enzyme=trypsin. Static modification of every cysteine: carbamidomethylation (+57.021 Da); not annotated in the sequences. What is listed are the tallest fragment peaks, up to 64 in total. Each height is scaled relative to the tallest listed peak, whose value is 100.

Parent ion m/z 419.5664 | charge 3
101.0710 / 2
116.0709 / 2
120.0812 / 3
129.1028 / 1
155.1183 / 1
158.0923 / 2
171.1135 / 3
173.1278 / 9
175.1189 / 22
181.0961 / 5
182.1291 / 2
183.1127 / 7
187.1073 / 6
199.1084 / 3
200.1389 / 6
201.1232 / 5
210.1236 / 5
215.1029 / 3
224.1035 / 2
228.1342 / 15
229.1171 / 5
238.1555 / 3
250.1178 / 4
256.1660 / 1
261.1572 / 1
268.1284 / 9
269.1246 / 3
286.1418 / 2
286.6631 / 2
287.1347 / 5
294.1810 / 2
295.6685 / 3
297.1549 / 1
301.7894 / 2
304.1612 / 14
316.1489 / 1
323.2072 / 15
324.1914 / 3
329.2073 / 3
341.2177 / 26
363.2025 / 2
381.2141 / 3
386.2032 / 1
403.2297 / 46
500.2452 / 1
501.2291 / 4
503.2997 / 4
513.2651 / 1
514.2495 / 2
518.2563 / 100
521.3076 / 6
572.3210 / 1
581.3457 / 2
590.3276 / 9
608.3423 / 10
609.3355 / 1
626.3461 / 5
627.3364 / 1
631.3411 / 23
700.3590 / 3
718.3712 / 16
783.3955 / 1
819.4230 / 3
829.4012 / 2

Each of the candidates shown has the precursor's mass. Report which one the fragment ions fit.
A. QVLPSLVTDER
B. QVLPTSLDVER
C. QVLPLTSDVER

B, namely QVLPTSLDVER.

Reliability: secure
Ion assignments: 101.0710 -> a1+ | 158.0923 -> y1-NH3+ | 171.1135 -> internal-PT-CO | 173.1278 -> internal-SL-CO | 175.1189 -> y1+ | 181.0961 -> internal-PT-H2O | 183.1127 -> internal-SL-H2O | 187.1073 -> internal-DV-CO | 199.1084 -> internal-PT | 200.1389 -> a2+ | 201.1232 -> internal-SL | 210.1236 -> b2-H2O+ | 215.1029 -> internal-DV | 228.1342 -> b2+ | 229.1171 -> internal-LD | 268.1284 -> internal-PTS-H2O | 286.1418 -> internal-PTS | 287.1347 -> y2-NH3+ | 304.1612 -> y2+ | 316.1489 -> internal-SLD | 323.2072 -> b3-H2O+ | 324.1914 -> b3-NH3+ | 341.2177 -> b3+ | 386.2032 -> y3-NH3+ | 403.2297 -> y3+ | 500.2452 -> y4-H2O+ | 501.2291 -> y4-NH3+ | 514.2495 -> internal-PTSLD | 518.2563 -> y4+ | 521.3076 -> b5-H2O+ | 608.3423 -> b6-H2O+ | 626.3461 -> b6+ | 631.3411 -> y5+ | 700.3590 -> y6-H2O+ | 718.3712 -> y6+ | 819.4230 -> y7+